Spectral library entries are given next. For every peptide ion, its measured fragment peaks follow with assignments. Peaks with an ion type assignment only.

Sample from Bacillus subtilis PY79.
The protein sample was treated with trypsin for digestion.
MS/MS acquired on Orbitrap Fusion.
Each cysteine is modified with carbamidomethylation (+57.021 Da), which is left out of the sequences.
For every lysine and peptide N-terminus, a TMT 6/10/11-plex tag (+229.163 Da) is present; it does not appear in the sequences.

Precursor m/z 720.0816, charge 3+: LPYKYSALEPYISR
136.0755  11 (imm Y),
175.1189  11 (y(1)),
230.1707  100 (tag ion),
315.2603  26 (a(1)),
343.2553  19 (b(1)),
635.3536  30 (y(5)),
1035.5558  11 (y(9)),
1198.6193  10 (y(10)),
1281.7644  12 (b(7)),
1394.8511  10 (b(8)),
1523.8931  24 (b(9)),
1815.9911  48 (y(13)),
2158.2461  43 (precursor)
Chance of being right: 0.99

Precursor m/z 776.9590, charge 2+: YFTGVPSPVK
230.1709  94 (tag ion),
358.2667  27 (y(1)-H2O),
365.2401  20 (a(1)),
376.2772  50 (y(1)),
393.2359  43 (b(1)),
512.3090  12 (a(2)),
540.3042  26 (b(2)),
572.3994  63 (y(3)),
641.3525  23 (b(3)),
659.4320  16 (y(4)),
698.3742  86 (b(4)),
756.4847  100 (y(5)),
769.4479  45 (a(5)),
797.4427  52 (b(5)),
912.5756  9 (y(7)),
981.5280  11 (b(7))
Chance of being right: 0.99

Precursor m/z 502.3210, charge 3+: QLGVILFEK
120.0812  27 (imm F),
230.1709  23 (tag ion),
330.2353  2 (a(1)),
358.2301  14 (b(1)),
376.2771  37 (y(1)),
471.3147  11 (b(2)),
487.3097  9 (y(2)-H2O),
505.3202  44 (y(2)),
528.3362  65 (b(3)),
599.4099  26 (a(4)),
627.4050  100 (b(4)),
634.3771  2 (y(3)-H2O),
652.3890  57 (y(3)),
712.4940  6 (a(5)),
740.4893  50 (b(5)),
765.4730  17 (y(4)),
853.5734  9 (b(6))
Chance of being right: 0.99

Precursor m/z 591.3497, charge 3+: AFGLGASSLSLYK
136.0761  6 (imm Y),
173.1290  13 (int(SL-CO)),
201.1241  4 (int(SL)),
230.1709  23 (tag ion),
301.2085  6 (b(1)),
376.2770  51 (y(1)),
448.2774  6 (b(2)),
505.2992  28 (b(3)),
539.3410  88 (y(2)),
618.3835  40 (b(4)),
652.4254  25 (y(3)),
675.4051  100 (b(5)),
718.4469  10 (a(6)),
721.4499  7 (y(4)-H2O),
739.4575  49 (y(4)),
746.4424  48 (b(6)),
805.4821  4 (a(7)),
815.4644  22 (b(7)-H2O),
833.4747  24 (b(7)),
852.5425  4 (y(5)),
892.5107  7 (a(8)),
902.4954  37 (b(8)-H2O),
920.5057  20 (b(8)),
1102.6123  17 (b(10)-H2O),
1120.6265  4 (b(10))
Chance of being right: 0.99

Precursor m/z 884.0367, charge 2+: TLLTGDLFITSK
120.0813  17 (imm F),
230.1711  100 (tag ion),
274.1043  5 (int(TGD)),
303.2242  17 (a(1)),
331.2193  48 (b(1)),
376.2773  28 (y(1)),
416.3089  15 (a(2)),
426.2942  5 (b(2)-H2O),
444.3039  56 (b(2)),
463.3099  26 (y(2)),
529.3934  9 (a(3)),
557.3884  37 (b(3)),
564.3576  39 (y(3)),
658.4366  15 (b(4)),
677.4426  21 (y(4)),
715.4592  6 (b(5)),
824.5109  18 (y(5)),
830.4853  85 (b(6)),
937.5942  22 (y(6)),
943.5690  37 (b(7)),
1062.6428  8 (a(8)),
1090.6362  41 (b(8)),
1109.6448  17 (y(8)),
1203.7190  10 (b(9)),
1210.6915  15 (y(9)),
1323.7738  9 (y(10))
Chance of being right: 0.99